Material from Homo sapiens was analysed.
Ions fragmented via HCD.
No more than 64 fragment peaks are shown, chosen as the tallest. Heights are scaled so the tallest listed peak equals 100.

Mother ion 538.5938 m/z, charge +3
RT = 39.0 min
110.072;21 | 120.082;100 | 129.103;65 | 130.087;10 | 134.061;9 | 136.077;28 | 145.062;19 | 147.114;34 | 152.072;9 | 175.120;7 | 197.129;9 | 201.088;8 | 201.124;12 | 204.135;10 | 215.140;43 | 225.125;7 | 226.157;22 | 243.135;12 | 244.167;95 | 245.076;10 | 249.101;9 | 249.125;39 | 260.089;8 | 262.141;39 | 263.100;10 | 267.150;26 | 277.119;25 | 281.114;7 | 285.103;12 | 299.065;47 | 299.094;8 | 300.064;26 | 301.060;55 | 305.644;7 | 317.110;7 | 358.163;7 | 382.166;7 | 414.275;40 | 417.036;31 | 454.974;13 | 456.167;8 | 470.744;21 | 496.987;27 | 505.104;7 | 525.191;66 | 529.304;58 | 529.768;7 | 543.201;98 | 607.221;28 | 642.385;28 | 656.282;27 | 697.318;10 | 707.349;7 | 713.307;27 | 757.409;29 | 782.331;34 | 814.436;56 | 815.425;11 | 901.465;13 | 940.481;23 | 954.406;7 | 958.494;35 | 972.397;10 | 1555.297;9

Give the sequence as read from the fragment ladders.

The neutral mass calculated from the precursor m/z 538.5938 and charge 3+ is 1612.760 Da.

y series, C-terminal residue first, counted from water plus a proton (19.018):
y1 147.114: +128.096 = K
y2 244.167: +97.053 = P
y4 414.275: +170.108 = a gap that may be A + V, or G + L/I (this step gives no order)
y5 529.304: +115.029 = D
y6 642.385: +113.081 = L/I
y7 757.409: +115.024 = D
y8 814.436: +57.027 = G
y9 901.465: +87.029 = S
y10 958.494: +57.029 = G
What is left from the last y ion to MH+: 655.27 = a stretch that the mass alone does not identify

Starting from a proton (1.007), the b series reads from the N-terminus:
b2 285.103: +284.096 = a gap that may be H + M(+15.99) (this step gives no order)
b4 456.167: +171.064 = a gap that may be G + N (this step gives no order)
b5 543.201: +87.034 = S
b6 656.282: +113.081 = L/I
b7 713.307: +57.025 = G
b? 972.397: +259.090 = a gap that may be C(+57.02) + V, or M + Q (this step gives no order)

What the steps support is [284.096][171.064]SLGSGDLD[170.108]PK; they leave the rest open. L = Leu or Ile.

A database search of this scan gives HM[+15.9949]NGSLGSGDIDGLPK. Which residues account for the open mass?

HM[+15.9949] accounts for the 284.096 gap (calc. 284.094).
NG accounts for the 171.064 gap (calc. 171.064).
GL accounts for the 170.108 gap (calc. 170.106).
The whole peptide comes to 1612.752 Da, against 1612.760 measured.

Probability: 99%
Explained peaks: y1 +K 147.114, y2 +P 244.167, y4 +GL 414.275, y5 +D 529.304, y6 +I 642.385, y7 +D 757.409, y8 +G 814.436, y9 +S 901.465, y10 +G 958.494, b2 +HM[+15.9949] 285.103, b4 +NG 456.167, b5 +S 543.201, b6 +L 656.282, b7 +G 713.307, b10 +SGD 972.397, y1-H2O 129.103, y1-NH3 130.087, y2-H2O 226.157, y10-H2O 940.481, y10-H2O^2 470.744, b5-H2O 525.191, b5-H2O^2 263.100, b8-H2O 782.331, internal GS 145.062, internal SL 201.124, internal SGD 260.089, internal GSGD 317.110, Imm-H 110.072